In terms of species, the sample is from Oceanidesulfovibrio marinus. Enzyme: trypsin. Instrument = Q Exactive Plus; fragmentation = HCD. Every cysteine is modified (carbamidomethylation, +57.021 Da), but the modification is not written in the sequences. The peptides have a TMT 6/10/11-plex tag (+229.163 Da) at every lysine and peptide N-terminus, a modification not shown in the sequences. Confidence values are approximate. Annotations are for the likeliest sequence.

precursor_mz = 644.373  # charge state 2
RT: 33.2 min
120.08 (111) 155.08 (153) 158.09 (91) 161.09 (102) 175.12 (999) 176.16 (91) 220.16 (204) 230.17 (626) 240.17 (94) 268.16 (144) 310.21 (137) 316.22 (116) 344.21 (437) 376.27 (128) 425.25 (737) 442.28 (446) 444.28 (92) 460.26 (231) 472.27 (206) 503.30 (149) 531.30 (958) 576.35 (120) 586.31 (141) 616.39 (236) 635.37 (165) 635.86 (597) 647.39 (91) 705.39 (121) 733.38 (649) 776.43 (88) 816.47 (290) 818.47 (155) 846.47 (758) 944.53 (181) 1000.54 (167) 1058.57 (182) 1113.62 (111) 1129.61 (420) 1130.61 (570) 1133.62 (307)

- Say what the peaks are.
  y1 +R 175.12; y4 +PGI 442.28; y8 816.47; y9 +Q 944.53; b1 +N 344.21; b2 +Q 472.27; b4 +GG 586.31; b5 +F 733.38; b6 +I 846.47; b8 +PG 1000.54; b9 +I 1113.62; y1-NH3 158.09; y4-NH3 425.25; a1 316.22; a2 444.28; a5 705.39; a6 818.47; precursor-H2O++ 635.37; precursor-NH3++ 635.86; int PG 155.08; int IPG 268.16; imm(F) 120.08; cleaved tag 230.17

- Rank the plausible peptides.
  NQGGFIPGIR
Probability: 99%

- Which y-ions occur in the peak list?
  y1, y4, y8 and y9.